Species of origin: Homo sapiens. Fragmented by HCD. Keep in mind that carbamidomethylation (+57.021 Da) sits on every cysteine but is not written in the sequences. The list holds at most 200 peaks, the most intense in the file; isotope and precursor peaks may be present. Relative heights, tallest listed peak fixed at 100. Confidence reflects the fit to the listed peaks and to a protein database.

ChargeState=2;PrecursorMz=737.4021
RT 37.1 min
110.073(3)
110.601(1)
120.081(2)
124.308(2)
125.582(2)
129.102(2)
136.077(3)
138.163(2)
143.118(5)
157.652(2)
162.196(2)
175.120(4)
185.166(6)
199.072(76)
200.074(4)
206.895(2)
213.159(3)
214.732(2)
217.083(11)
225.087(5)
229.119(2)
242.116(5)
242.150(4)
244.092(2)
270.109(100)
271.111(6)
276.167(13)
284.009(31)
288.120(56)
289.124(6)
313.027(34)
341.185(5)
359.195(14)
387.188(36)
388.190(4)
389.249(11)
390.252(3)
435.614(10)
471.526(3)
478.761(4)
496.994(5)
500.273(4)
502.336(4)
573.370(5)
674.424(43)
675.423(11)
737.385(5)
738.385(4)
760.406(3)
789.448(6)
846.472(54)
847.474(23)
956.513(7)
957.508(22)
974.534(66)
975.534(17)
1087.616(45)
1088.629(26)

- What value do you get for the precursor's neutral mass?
  It comes to 1472.790 Da, via (m/z − 1.00728) × 2.

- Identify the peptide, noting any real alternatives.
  {"DTAVIQGDTALITR": "high"}

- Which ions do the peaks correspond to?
  175.12  y1+
276.17  y2+
389.25  y3+
502.34  y4+
573.37  y5+
674.42  y6+
789.45  y7+
846.47  y8+
974.53  y9+
1087.62  y10+
217.08  b2+
288.12  b3+
387.19  b4+
500.27  b5+
956.51  y9-H2O+
957.51  y9-NH3+
478.76  y9-H2O++
199.07  b2-H2O+
270.11  b3-H2O+
359.20  a4+
185.17  internal VI-CO
213.16  internal VI
242.15  internal IQ
200.07  b2-H2O+ isotope
271.11  b3-H2O+ isotope
289.12  b3+ isotope
388.19  b4+ isotope
390.25  y3+ isotope
675.42  y6+ isotope
847.47  y8+ isotope
975.53  y9+ isotope
1088.63  y10+ isotope

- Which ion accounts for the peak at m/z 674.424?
  At m/z 674.424 the ion is y6+, which denotes the last 6 residues (TALITR), charge 1+.

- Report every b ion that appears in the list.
  b2, b3, b4 and b5.

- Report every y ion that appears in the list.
  y1, y2, y3, y4, y5, y6, y7, y8, y9 and y10.

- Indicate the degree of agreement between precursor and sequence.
  m/z (calc) = 737.3990; error = +4.2 ppm.